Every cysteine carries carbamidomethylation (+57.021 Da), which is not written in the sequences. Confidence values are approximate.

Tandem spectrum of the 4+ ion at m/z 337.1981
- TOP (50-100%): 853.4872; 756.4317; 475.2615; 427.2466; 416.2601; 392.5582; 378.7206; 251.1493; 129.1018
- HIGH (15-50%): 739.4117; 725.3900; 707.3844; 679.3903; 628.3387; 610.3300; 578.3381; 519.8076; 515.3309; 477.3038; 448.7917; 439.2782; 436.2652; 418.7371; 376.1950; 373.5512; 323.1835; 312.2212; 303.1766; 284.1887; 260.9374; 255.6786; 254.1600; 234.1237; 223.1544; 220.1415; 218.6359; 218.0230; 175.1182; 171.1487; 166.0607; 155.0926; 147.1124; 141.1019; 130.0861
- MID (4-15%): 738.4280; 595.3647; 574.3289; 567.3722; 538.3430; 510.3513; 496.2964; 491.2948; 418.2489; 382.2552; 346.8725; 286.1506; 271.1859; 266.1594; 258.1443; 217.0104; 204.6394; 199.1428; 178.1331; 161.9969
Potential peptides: {"LHK(+114.04)PPRVQEK": "good"}
Modifications: a diglycine remnant of ubiquitin on K3
Formula: C59H100N20O16
Calculated monoisotopic mass: 1344.7626 Da
Precursor mass error: +0.5 ppm
Intensity explained: 36%
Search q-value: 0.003
Protein match: Alpha-actinin-3 (Actn3, O88990)
Protein's organism: Mus musculus
Observed mass: 1344.763 Da
Labelled peaks:
129.10,y(1)-H2O
130.09,y(1)-NH3
147.11,y(1)
223.15,a(2)
251.15,b(2)
258.14,y(2)-H2O
378.72,y(6)(2+)
418.74,y(7)-NH3(2+)
427.25,y(7)(2+)
578.34,internal PPRVQ
610.33,internal PRVQE
707.38,internal PPRVQE
738.43,y(6)-H2O
739.41,y(6)-NH3
756.43,y(6)
853.49,y(7)

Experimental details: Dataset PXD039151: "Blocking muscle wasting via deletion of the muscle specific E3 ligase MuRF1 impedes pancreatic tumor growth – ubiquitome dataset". In terms of species, the sample is from Mus musculus. Recorded for this sample: material: tibialis anterior muscle (pooled); extract: diGly (K-ε-GG) ubiquitin remnant peptide enrichment. For digestion, trypsin was used. Precursors were fragmented using HCD; instrument: Orbitrap Fusion Lumos.